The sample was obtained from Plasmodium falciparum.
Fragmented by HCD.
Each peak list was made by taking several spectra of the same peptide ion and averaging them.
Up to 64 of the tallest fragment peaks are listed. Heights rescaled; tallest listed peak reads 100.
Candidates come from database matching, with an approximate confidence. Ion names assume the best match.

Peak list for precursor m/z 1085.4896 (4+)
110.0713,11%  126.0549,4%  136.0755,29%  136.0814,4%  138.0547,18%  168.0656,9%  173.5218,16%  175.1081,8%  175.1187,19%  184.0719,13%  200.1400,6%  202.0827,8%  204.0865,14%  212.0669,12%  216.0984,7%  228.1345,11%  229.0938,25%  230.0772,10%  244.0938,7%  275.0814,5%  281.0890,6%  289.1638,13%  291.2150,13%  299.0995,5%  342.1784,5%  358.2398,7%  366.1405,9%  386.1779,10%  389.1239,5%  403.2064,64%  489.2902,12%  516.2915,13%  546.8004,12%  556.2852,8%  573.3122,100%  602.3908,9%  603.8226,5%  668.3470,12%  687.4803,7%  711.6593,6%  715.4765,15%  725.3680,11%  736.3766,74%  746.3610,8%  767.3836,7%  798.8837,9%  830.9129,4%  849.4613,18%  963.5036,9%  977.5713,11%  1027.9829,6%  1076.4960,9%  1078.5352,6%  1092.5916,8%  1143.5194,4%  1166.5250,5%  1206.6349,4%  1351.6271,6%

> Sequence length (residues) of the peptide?
34 residues in total.

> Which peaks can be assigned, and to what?
175.1187 = y1 +R, 289.1638 = y2 +N, 403.2064 = y3 +N, 516.2915 = y4 +I, 573.3122 = y5 +G, 736.3766 = y6 +Y, 849.4613 = y7 +L, 963.5036 = y8 +N, 1351.6271 = y11 +NC[Carbamidomethyl]N, 1143.5194 = y19^2, 602.3908 = b3 +[iTRAQ4plex]-K[iTRAQ4plex]AN, 715.4765 = b4 +I, 358.2398 = b4^2, 977.5713 = b6 +FD, 489.2902 = b6^2, 1092.5916 = b7 +D, 546.8004 = b7^2, 1206.6349 = b8 +N, 603.8226 = b8^2, 668.3470 = b9^2 +E, 725.3680 = b10^2 +N, 798.8837 = b11^2 +M[Oxidation], 386.1779 = y3-17, 556.2852 = y5-17, 687.4803 = a4, 184.0719 = int. NS-18, 200.1400 = int. NI-28, 202.0827 = int. NS, 216.0984 = int. NT, 228.1345 = int. NI, 229.0938 = int. NN, 230.0772 = int. DN, 244.0938 = int. NE, 275.0814 = int. NC[Carbamidomethyl], 342.1784 = int. NNL, 389.1239 = int. NNC[Carbamidomethyl], 136.0755 = imm. Y

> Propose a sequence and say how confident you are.
[iTRAQ4plex]-K[iTRAQ4plex]ANIFDDNENM[Oxidation]QNTNNYIDNNSNNC[Carbamidomethyl]NNLYGINNR [99%]

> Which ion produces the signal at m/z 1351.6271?
m/z: 1351.6271 | Ion: y11 | Description: the last 11 residues (NCNNLYGINNR), charge 1+

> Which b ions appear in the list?
b3, b4, b6, b7, b8, b9, b10 and b11.

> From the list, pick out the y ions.
y1, y2, y3, y4, y5, y6, y7, y8, y11 and y19.